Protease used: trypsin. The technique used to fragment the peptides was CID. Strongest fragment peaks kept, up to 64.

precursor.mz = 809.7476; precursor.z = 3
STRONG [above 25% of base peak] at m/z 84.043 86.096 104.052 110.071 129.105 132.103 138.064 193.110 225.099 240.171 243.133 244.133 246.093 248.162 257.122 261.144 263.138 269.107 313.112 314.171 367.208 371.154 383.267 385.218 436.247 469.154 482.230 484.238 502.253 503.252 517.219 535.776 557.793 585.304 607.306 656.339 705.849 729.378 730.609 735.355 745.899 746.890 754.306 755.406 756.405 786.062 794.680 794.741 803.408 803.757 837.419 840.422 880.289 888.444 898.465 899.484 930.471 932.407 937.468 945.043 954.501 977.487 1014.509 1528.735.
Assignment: HMTFVIGIN(deam)TNMIQAGLEAHTK
Assignment confidence: outside chance, 35%
Close rivals: HMTFVIGINTNMIQAGLEAHTK via the M+1 peak (outside chance, 35%)
Neutral mass: 2426.221 Da
Ions assigned for the leading candidate:
ion	m/z
y2	248.162
y3	385.218
y3^2	193.110
y5	585.304
y7	755.406
y9	954.501
y14	1528.735
b2	269.107
b4	517.219
b6	729.378
b8	899.484
b9	1014.509
y3-H2O	367.208
y9-NH3	937.468
b18-H2O^2	977.487
int. QAG	257.122
int. LEA	314.171
int. VIGI	383.267
imm(E-H2O)	84.043
imm(L/I)	86.096
imm(M)	104.052
imm(H)	110.071